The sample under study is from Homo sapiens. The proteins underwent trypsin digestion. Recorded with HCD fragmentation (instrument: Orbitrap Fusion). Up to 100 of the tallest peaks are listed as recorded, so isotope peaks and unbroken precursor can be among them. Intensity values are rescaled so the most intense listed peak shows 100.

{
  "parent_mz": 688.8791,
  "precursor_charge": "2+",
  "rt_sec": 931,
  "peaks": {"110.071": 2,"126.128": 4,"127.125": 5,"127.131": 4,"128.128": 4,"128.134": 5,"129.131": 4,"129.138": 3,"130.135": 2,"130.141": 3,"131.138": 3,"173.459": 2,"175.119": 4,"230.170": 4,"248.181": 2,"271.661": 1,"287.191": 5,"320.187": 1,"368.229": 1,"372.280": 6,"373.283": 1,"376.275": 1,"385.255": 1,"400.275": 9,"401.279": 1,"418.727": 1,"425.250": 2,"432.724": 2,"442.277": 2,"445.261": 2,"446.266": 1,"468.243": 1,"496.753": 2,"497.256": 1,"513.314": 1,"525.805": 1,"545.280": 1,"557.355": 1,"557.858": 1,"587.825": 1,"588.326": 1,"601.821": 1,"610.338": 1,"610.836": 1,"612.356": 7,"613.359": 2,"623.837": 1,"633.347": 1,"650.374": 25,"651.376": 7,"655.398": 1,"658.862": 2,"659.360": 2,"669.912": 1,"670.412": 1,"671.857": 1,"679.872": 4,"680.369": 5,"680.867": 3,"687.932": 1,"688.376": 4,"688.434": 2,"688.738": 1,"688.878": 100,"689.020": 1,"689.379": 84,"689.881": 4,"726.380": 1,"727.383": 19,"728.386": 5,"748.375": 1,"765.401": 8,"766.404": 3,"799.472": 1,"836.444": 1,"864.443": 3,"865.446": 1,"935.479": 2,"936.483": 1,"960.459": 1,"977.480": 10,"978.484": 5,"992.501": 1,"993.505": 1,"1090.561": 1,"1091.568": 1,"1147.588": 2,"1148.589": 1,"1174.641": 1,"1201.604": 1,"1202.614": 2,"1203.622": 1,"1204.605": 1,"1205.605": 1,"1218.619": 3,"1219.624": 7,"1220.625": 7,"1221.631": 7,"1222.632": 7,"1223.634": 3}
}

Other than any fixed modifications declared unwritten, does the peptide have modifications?
Yes. What should be reported: a TMT 6/10/11-plex tag on the N-terminus.

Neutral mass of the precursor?
1375.744 Da [(m/z − 1.00728) × 2].

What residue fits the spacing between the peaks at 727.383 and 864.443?
The separation is 137.060, consistent with histidine (H) at residue mass 137.059.

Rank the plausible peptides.
[TMT6plex]-GLPDDHAGPIR
Estimated probability: 0.99

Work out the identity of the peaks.
* 175.119 = y1
* 385.255 = y3
* 442.277 = y4
* 513.314 = y5
* 650.374 = y6
* 765.401 = y7
* 977.480 = y9
* 1090.561 = y10
* 287.191 = b1
* 400.275 = b2
* 612.356 = b4
* 727.383 = b5
* 864.443 = b6
* 432.724 = b6^2
* 935.479 = b7
* 468.243 = b7^2
* 992.501 = b8
* 496.753 = b8^2
* 545.280 = b9^2
* 601.821 = b10^2
* 368.229 = y3-NH3
* 425.250 = y4-NH3
* 633.347 = y6-NH3
* 748.375 = y7-NH3
* 960.459 = y9-NH3
* 372.280 = a2
* 836.444 = a6
* 679.872 = precursor-H2O^2
* 680.369 = precursor-NH3^2
* 688.878 = precursor^2
* 110.071 = imm H
* 230.170 = whole tag
* 126.128 = reporter ion
* 127.125 = reporter ion
* 127.131 = reporter ion
* 128.128 = reporter ion
* 128.134 = reporter ion
* 129.131 = reporter ion
* 129.138 = reporter ion
* 130.135 = reporter ion
* 130.141 = reporter ion
* 131.138 = reporter ion
* 373.283 = a2+i
* 401.279 = b2+i
* 497.256 = b8^2+i
* 613.359 = b4+i
* 651.376 = y6+i
* 680.867 = precursor-NH3^2+i
* 689.379 = precursor^2+i
* 689.881 = precursor^2+2i
* 728.386 = b5+i
* 766.404 = y7+i
* 865.446 = b6+i
* 936.483 = b7+i
* 978.484 = y9+i
* 993.505 = b8+i
* 1091.568 = y10+i

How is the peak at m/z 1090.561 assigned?
m/z 1090.561 is labelled y10, which refers to the last 10 residues (LPDDHAGPIR), charge 1+.

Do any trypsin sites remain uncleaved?
Missed sites: 0.

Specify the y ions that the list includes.
y1, y3, y4, y5, y6, y7, y9 and y10.